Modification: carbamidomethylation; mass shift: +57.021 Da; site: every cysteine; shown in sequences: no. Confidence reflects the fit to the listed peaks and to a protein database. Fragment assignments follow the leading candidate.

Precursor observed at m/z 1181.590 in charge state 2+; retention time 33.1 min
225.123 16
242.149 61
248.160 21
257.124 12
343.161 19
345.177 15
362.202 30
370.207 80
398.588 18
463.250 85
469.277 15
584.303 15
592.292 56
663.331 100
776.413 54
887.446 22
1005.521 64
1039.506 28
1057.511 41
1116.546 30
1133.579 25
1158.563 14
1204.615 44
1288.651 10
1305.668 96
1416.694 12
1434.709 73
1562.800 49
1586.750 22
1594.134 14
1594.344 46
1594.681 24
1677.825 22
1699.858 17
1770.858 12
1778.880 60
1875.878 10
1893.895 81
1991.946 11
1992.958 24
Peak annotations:
663.331 → y6
1305.668 → y12
463.250 → y4
1893.895 → y17
370.207 → b3
1434.709 → y13
1005.521 → y9
242.149 → b2
1778.880 → y16
592.292 → y5
776.413 → y7
1562.800 → y14
1204.615 → y11
1057.511 → b9
362.202 → y3
1116.546 → y10-NH3
1039.506 → b9-H2O
1133.579 → y10
1992.958 → y18
1677.825 → y15
887.446 → y8-NH3
1586.750 → b14
248.160 → y2
343.161 → int(QVD)
1699.858 → b15
225.123 → b2-NH3
345.177 → y3-NH3
469.277 → b4
584.303 → b5
1158.563 → b10
257.124 → int(QQ)
1416.694 → y13-H2O
1875.878 → y17-H2O
Candidates, best first:
  IQQVDTDKETAQTQLAETNTK (99%)
Modified residues: none | Formula: C97H164N28O40 | Theoretical neutral mass: 2361.1660 Da | Matched intensity: 91% | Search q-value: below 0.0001 | Measured neutral mass: 2361.165 Da | Order not fixed by the main ion series: I1-Q2, T13-Q14, T20-K21

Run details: Source species: Schistosoma mansoni. Recorded for this sample: material: esophageal fragment of adult worm; time: adult, 45 days after mouse infection. The sample was digested using trypsin. The mass spectrometer used for acquisition was Q Exactive HF.